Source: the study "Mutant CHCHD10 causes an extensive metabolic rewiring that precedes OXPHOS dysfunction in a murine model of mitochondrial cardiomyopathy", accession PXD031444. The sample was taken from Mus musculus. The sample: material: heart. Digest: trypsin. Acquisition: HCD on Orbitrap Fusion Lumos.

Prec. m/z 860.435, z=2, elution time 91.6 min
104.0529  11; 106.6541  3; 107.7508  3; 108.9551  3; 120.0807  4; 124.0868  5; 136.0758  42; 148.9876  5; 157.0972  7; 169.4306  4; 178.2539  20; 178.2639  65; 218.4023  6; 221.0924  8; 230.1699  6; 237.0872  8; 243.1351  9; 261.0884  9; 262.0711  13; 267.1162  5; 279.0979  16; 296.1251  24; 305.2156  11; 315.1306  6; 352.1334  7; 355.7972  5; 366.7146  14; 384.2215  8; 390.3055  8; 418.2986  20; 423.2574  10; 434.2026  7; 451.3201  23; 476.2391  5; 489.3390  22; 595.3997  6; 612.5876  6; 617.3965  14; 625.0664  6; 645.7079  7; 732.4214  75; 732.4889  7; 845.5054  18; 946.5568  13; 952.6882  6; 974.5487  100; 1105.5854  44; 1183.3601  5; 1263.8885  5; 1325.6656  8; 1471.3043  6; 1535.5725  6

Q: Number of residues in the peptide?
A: 12 amino acid residues.

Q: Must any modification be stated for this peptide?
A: Affirmative: a TMTpro tag on the N-terminus.

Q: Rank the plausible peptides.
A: (+304.21)-IAQDLEMYGVNY, probability 99%

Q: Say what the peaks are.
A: y2 = 296.1251 | b1 = 418.2986 | b2 = 489.3390 | b3 = 617.3965 | b4 = 732.4214 | b5 = 845.5054 | b6 = 974.5487 | b7 = 1105.5854 | b9 = 1325.6656 | y2-NH3 = 279.0979 | y4-H2O = 434.2026 | a1 = 390.3055 | a6 = 946.5568 | int GV = 157.0972 | int YG = 221.0924 | int LE = 243.1351 | int EM = 261.0884 | int AQD = 315.1306 | int MYG = 352.1334 | immonium M = 104.0529 | immonium Y = 136.0758 | tag ion = 305.2156

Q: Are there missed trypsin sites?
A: None were missed.

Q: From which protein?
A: Moesin (Msn, P26041), residues 194 to 205; the same sequence is also encoded elsewhere (other genes: 2).